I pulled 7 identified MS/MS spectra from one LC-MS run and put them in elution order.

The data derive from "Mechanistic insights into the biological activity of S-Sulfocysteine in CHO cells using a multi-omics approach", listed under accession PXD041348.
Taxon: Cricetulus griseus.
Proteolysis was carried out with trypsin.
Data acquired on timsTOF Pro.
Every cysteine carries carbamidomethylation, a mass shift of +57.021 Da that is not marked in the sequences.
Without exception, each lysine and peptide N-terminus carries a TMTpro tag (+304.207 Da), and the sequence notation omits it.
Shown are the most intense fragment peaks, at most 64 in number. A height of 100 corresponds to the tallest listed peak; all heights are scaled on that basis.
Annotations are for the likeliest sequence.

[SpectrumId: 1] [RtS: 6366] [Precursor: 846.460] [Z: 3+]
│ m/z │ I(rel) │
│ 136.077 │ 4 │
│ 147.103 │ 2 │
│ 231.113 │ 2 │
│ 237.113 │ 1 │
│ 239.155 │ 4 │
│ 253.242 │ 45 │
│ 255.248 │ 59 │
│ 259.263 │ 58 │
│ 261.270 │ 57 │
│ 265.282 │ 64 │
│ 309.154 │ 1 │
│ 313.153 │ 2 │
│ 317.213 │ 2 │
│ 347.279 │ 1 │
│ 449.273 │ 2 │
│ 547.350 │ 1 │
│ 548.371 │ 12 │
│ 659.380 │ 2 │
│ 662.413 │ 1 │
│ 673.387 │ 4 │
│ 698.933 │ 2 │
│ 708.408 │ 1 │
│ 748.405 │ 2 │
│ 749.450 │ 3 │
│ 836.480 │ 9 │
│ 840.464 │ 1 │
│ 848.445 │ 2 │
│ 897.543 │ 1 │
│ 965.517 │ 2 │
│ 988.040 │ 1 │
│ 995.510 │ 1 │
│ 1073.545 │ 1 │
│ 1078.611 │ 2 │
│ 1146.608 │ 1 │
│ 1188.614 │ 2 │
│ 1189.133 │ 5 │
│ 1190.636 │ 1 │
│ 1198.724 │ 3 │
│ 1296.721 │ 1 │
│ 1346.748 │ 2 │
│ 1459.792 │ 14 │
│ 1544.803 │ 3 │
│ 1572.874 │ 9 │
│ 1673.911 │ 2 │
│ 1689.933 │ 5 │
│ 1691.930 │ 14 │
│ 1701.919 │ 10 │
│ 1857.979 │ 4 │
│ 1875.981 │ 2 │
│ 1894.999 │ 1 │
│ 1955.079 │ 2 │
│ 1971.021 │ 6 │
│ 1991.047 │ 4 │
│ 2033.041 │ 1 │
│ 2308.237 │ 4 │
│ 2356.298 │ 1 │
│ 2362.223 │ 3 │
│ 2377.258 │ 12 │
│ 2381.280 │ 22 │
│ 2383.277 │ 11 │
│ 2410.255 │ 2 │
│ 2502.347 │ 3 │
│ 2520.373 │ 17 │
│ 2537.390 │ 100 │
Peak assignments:
548.371  y2
662.413  y3
749.450  y4
836.480  y5
965.517  y6
1078.611  y7
897.543  b2
449.273  b2²⁺
673.387  b6²⁺
1459.792  b7
1572.874  b8
1701.919  b9
1875.981  b11
995.510  b12²⁺
1857.979  b11-H2O
840.464  precursor-H2O³⁺
2537.390  precursor
Peptide: CKPGFFNLESSNPK (0.90)
Theoretical neutral mass: 2536.3930 Da
Order not shown by the fragments: C1-K2, P3-F6, P13-K14

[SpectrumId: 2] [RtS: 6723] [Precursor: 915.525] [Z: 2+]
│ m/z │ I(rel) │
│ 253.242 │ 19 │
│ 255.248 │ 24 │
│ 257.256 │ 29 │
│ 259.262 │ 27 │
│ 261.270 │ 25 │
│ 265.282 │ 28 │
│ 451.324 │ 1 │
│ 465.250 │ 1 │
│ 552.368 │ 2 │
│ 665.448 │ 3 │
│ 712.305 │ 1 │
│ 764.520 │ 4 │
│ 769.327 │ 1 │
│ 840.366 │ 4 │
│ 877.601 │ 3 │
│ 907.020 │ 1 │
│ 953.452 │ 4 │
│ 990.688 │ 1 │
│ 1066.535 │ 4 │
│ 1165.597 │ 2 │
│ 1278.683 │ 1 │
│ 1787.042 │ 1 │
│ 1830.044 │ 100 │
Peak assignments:
451.324  y1
552.368  y2
665.448  y3
764.520  y4
877.601  y5
990.688  y6
465.250  b1
712.305  b3
769.327  b4
840.366  b5
953.452  b6
1066.535  b7
1165.597  b8
1278.683  b9
907.020  precursor-NH3²⁺
1830.044  precursor
Peptide: CCSGAIIVLTK (0.90)
Theoretical neutral mass: 1829.0400 Da
Order not shown by the fragments: C2-S3

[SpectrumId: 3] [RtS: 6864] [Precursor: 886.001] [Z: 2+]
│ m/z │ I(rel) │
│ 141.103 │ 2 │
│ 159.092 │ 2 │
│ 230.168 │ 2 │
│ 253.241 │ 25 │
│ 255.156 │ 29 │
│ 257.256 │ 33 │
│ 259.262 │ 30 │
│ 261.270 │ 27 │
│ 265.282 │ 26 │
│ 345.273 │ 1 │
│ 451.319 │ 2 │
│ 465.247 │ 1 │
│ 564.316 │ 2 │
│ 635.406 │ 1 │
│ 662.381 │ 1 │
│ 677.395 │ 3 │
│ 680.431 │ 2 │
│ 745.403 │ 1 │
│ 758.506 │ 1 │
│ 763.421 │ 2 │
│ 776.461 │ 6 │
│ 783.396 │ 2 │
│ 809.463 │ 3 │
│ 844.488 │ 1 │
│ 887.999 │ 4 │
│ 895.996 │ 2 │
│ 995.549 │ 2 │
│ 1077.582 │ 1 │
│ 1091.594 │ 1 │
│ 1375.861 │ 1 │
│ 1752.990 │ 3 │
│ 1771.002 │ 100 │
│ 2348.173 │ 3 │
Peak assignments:
451.319  y1
680.431  y4
809.463  y5
995.549  y6
465.247  b1
564.316  b2
677.395  b3
776.461  b4
1091.594  b6
1077.582  y7-NH3
1771.002  precursor
159.092  W immonium
Peptide: CVLVWEGTAK (0.90)
Theoretical neutral mass: 1769.9995 Da
Order not shown by the fragments: G7-A9

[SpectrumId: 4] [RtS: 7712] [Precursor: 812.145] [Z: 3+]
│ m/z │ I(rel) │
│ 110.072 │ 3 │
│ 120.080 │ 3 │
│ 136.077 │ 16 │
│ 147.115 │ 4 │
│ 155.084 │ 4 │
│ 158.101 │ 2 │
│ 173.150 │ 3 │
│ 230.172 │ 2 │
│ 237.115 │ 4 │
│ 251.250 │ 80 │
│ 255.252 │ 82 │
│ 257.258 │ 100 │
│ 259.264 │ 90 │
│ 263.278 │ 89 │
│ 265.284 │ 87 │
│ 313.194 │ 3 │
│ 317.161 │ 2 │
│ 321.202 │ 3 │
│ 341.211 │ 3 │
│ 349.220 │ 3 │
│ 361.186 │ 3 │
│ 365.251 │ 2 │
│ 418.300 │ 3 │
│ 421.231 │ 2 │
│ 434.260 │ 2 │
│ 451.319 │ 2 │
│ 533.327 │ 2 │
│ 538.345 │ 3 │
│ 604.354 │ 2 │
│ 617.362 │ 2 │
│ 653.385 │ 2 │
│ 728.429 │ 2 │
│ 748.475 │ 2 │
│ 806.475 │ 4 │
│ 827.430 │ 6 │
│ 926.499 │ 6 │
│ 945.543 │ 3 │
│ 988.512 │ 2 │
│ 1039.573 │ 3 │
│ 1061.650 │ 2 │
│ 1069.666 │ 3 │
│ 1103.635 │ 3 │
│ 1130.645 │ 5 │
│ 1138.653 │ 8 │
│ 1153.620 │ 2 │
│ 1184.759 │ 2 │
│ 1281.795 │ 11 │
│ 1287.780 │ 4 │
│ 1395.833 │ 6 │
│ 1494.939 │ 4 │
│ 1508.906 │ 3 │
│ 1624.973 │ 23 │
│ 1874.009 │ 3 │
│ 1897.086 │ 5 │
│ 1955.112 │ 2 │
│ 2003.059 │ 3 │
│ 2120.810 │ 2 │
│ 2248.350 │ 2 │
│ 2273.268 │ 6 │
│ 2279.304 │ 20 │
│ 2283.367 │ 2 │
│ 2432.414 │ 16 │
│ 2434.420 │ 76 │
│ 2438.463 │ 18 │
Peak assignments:
451.319  y1
538.345  y2
653.385  y3
1184.759  y5
1281.795  y6
1395.833  y7
1508.906  y8
418.300  b1
533.327  b2
827.430  b4
926.499  b5
1039.573  b6
1153.620  b7
1897.086  b11
806.475  precursor-NH3³⁺
2434.420  precursor
136.077  Y immonium
Peptide: LDMYVLNPVKDSK (0.90)
Theoretical neutral mass: 2433.4123 Da
Order not shown by the fragments: M3-Y4, V9-K10

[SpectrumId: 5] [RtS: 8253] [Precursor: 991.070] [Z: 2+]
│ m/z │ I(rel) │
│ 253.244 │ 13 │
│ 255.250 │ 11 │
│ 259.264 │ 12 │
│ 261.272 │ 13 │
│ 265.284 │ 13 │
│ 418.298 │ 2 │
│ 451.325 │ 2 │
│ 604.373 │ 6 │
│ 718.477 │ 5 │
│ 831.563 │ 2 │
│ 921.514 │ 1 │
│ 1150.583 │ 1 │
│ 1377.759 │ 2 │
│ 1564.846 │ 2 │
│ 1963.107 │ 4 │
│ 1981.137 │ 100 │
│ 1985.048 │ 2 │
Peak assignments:
718.477  y4
831.563  y5
1377.759  y10
418.298  b1
604.373  b2
921.514  b5
1150.583  b7
1981.137  precursor
Peptide: IWPGYNDLPAVK (0.90)
Theoretical neutral mass: 1980.1330 Da
Order not shown by the fragments: P3-Y5, N6-D7, P9-K12

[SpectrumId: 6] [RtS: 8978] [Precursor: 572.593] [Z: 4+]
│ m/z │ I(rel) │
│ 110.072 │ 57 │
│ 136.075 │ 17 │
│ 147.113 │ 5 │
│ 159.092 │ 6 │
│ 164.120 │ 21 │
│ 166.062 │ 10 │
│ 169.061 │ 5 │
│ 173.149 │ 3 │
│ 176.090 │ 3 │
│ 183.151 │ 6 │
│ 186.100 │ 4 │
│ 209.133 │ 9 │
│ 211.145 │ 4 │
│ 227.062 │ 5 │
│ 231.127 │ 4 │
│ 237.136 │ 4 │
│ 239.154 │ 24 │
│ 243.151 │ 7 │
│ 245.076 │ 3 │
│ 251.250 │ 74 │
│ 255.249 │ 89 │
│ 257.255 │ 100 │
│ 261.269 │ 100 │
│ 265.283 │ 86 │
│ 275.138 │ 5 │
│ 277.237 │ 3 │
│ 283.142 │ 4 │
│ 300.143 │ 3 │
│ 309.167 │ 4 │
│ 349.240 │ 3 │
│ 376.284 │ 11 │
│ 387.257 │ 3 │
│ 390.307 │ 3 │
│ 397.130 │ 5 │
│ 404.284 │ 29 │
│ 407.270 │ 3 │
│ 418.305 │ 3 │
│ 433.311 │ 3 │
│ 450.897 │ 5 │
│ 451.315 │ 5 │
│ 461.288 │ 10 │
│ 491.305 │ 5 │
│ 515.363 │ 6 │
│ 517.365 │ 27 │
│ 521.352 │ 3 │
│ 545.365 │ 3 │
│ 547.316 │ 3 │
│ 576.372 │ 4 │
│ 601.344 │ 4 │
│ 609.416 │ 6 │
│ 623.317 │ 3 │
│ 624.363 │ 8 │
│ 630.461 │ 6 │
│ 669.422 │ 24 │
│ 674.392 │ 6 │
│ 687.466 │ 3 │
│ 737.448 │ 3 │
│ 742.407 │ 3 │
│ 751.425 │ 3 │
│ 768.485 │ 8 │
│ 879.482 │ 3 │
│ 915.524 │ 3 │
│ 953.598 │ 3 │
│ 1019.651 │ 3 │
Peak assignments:
451.315  y1
669.422  y3
768.485  y4
404.284  b1
517.365  b2
630.461  b3
687.466  b4
751.425  b11-H2O²⁺
376.284  a1
110.072  H immonium
Peptide: VLLGQDEPLIHVFAK (0.95)
Theoretical neutral mass: 2286.3597 Da
Order not shown by the fragments: Q5-H11, F13-A14

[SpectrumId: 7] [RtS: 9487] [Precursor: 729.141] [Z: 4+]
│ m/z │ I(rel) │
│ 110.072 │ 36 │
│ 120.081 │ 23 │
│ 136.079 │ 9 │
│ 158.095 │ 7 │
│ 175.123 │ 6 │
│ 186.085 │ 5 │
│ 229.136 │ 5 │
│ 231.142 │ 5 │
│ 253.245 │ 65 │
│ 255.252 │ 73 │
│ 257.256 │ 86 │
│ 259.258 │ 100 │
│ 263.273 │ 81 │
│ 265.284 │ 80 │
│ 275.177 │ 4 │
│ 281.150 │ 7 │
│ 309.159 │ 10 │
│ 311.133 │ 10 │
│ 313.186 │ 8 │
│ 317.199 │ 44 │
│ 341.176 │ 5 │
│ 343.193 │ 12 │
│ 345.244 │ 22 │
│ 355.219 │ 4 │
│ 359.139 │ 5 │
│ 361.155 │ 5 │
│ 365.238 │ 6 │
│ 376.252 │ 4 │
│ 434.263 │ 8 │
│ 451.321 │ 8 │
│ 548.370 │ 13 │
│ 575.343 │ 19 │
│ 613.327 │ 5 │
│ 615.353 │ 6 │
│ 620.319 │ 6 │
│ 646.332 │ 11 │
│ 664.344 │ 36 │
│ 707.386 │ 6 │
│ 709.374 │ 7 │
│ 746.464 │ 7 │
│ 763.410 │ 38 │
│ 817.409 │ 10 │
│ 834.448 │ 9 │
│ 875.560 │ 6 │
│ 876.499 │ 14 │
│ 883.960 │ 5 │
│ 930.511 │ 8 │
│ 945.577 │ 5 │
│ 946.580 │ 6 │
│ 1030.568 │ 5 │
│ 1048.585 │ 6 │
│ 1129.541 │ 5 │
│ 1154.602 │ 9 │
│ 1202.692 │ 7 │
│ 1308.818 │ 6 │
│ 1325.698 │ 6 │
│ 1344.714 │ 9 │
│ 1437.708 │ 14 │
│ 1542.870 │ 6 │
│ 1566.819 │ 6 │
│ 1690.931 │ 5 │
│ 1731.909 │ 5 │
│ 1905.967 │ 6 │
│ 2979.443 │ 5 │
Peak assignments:
817.409  y7
930.511  y8
1154.602  y10
613.327  y11²⁺
883.960  y16²⁺
434.263  b1
664.344  b3
763.410  b4
876.499  b5
1048.585  b7
158.095  y1-NH3
1437.708  y13-NH3
646.332  b3-H2O
1030.568  b7-H2O
110.072  H immonium
Peptide: EETVLATVQALQTASHLSQQADLR (0.90)
Theoretical neutral mass: 2912.5528 Da
Order not shown by the fragments: E2-T3, A6-T7, Q9-T13, S15-H16, S18-R24